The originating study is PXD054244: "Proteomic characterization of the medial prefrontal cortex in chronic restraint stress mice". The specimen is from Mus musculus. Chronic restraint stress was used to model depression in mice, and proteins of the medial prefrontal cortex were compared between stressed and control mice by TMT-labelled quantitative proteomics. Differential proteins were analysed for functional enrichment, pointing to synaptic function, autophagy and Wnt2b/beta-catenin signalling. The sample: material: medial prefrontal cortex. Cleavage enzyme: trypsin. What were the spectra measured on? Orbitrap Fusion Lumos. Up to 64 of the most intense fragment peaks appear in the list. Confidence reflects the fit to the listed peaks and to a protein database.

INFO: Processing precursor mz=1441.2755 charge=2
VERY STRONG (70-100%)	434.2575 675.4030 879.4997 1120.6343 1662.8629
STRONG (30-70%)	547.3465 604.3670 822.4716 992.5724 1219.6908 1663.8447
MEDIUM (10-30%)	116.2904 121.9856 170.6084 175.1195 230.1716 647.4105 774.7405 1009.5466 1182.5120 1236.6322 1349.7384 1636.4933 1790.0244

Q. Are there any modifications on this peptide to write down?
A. Yes, the peptide bears a TMTpro tag on the N-terminus.

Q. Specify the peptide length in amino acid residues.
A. 25 amino acid residues.

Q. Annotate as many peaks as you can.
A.
y1	175.1195
b1	434.2575
b2	547.3465
b3	604.3670
a4	647.4105
b4	675.4030
b5	822.4716
b6	879.4997
b7	992.5724
b8	1120.6343
b9	1219.6908
y12	1236.6322
y13	1349.7384
y16	1662.8629

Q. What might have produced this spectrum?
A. [+304.2071]-ELGAFGLQVPSELGGLGLSNTQYAR (99%)

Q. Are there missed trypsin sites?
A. It has none.

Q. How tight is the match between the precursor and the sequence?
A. The deviation from the calculated m/z of 1441.2726 is +2.0 ppm.